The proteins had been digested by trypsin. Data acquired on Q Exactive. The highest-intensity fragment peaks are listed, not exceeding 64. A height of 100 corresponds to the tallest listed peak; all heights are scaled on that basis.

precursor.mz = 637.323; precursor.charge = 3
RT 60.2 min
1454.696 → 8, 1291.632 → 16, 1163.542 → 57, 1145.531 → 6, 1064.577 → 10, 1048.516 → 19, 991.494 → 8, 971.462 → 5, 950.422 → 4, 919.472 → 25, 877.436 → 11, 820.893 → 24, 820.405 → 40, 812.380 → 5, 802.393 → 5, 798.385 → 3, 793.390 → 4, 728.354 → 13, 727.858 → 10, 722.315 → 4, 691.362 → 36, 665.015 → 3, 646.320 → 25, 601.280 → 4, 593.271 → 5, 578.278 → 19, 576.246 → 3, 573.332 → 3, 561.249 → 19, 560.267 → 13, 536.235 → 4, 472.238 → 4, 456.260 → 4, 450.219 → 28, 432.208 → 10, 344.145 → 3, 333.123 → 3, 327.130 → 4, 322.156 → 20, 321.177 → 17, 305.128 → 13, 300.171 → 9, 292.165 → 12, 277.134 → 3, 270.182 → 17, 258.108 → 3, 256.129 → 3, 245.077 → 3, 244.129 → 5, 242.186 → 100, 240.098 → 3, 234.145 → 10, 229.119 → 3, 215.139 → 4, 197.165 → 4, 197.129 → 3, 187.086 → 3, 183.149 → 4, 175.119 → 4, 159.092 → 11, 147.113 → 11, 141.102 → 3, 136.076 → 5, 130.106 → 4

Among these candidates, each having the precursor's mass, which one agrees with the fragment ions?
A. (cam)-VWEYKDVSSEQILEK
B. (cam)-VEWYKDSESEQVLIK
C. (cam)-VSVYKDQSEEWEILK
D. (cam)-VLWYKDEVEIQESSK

Answer: D

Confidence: fairly high
Peak assignments: 147.113: y1; 234.145: y2; 321.177: y3; 450.219: y4; 578.278: y5; 691.362: y6; 820.405: y7; 919.472: y8; 1048.516: y9; 1163.542: y10; 1291.632: y11; 646.320: y11++; 1454.696: y12; 727.858: y12++; 820.893: y13++; 877.436: y14++; 270.182: b2; 456.260: b3; 991.494: b7; 432.208: y4-H2O; 560.267: y5-H2O; 561.249: y5-NH3; 802.393: y7-H2O; 1145.531: y10-H2O; 812.380: y13-NH3++; 242.186: a2; 229.119: internal-EV; 240.098: internal-QE-H2O; 244.129: internal-KD; 245.077: internal-DE; 258.108: internal-QE; 292.165: internal-YK; 300.171: internal-LW; 344.145: internal-DEV; 472.238: internal-KDEV; 536.235: internal-YKDE; 593.271: internal-WYKD; 136.076: immonium Y; 159.092: immonium W; 728.354: y12++ M+1